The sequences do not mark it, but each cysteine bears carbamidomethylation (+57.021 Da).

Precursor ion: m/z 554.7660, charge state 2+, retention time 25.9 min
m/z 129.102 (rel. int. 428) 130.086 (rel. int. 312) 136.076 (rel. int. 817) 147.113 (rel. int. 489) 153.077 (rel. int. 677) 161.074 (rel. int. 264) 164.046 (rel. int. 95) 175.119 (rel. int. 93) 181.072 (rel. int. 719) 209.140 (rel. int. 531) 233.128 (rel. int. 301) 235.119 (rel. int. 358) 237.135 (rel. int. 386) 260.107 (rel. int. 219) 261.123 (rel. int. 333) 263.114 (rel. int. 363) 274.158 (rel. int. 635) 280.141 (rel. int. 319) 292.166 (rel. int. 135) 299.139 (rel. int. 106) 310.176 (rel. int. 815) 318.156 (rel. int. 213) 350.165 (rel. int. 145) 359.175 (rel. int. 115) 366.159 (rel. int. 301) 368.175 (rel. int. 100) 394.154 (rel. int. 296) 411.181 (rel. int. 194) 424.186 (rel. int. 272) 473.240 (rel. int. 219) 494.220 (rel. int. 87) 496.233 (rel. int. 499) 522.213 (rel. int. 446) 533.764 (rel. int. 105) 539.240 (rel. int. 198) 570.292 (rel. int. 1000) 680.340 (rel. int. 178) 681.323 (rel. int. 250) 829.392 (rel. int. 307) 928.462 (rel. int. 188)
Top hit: [Carbamyl]-HVMQPYYK [near certain]
Formula: C51H73N13O13S
Theoretical neutral mass: 1107.5172 Da
Precursor error: +0.3 ppm
Cleavages seen: 7 of 7
From protein: DNA-dependent protein kinase catalytic subunit (PRKDC, P78527)
Location: 783-790
Marked peaks: 147.11 [y1+], 310.18 [y2+], 473.24 [y3+], 570.29 [y4+], 829.39 [y6+], 928.46 [y7+], 181.07 [b1+], 280.14 [b2+], 411.18 [b3+], 539.24 [b4+], 129.10 [y1-H2O+], 130.09 [y1-NH3+], 292.17 [y2-H2O+], 681.32 [y5-NH3+], 522.21 [b4-NH3+], 153.08 [a1+], 233.13 [internal-PY-CO], 260.11 [internal-MQ], 261.12 [internal-PY], 359.18 [internal-VMQ], 424.19 [internal-PYY], 136.08 [immonium Y]

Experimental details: Biological source: Homo sapiens. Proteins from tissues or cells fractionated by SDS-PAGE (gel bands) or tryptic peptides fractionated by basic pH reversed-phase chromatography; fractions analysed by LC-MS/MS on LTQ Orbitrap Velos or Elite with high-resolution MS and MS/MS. Recorded for this sample: clinical group: histologically normal; time: adult; material: monocytes; extract: basic reversed-phase peptide fractionation; method: basic reversed-phase fractionation, LTQ Orbitrap Elite; fraction: 03. Proteins were digested with trypsin. Ions fragmented via HCD.